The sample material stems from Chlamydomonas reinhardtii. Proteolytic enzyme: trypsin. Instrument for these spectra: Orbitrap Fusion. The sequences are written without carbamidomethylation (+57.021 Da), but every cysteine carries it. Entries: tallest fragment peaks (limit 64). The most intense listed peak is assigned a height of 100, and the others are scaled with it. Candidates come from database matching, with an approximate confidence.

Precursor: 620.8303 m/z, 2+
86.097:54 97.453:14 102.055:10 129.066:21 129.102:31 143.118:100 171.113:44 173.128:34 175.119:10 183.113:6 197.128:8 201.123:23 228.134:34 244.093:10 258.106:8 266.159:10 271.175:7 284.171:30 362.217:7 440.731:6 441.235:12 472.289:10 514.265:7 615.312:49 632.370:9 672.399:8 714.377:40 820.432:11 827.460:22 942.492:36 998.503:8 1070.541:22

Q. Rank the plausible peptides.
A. GLGADLVTTEHK
Probability: 0.99

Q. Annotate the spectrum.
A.
- a_2, 143.12
- imm L/I, 86.10
- y_5, 615.31
- b_2, 171.11
- y_6, 714.38
- y_8, 942.49
- int. VT-CO, 173.13
- b_3, 228.13
- y_1-H2O, 129.10
- y_2, 284.17
- int. VT, 201.12
- y_7, 827.46
- y_10, 1070.54
- int. GA, 129.07
- int. GAD, 244.09
- imm E, 102.06
- y_2-H2O, 266.16
- y_4, 514.27
- int. VT-H2O, 183.11

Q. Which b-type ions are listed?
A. b2 and b3.